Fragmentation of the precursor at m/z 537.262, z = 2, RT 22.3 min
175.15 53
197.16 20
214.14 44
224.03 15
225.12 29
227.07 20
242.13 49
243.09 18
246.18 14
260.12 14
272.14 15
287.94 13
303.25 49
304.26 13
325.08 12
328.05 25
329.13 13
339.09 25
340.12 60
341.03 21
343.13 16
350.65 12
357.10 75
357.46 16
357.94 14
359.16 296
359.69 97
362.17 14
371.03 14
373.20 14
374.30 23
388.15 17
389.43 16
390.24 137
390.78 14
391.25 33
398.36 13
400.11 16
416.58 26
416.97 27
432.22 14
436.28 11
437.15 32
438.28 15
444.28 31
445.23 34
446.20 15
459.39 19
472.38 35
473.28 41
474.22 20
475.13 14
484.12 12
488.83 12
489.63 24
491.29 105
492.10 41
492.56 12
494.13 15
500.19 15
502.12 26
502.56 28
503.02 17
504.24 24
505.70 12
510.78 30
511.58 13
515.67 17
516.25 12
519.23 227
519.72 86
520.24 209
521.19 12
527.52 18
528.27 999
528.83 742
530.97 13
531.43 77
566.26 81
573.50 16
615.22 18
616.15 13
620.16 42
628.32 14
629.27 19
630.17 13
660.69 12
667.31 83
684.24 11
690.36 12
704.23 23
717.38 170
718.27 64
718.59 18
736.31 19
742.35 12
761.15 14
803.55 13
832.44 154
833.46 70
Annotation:
528.27  prec-H2O^2+
359.16  y7^2+
717.38  y7
531.43  y5
357.10  b4
718.27  y7 iso1
175.15  y1
472.38  b5
444.28  y4
339.09  b4-H2O
Proposed peptide: GLGEDASTAPR
Probability correct: 0.70
Other candidates: something else (prob. 0.30)

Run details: Organism: Prymnesium parvum. enzyme=trypsin. Precursors were fragmented using CID; instrument: Orbitrap Fusion. Fragment tolerance: 0.5 m/z.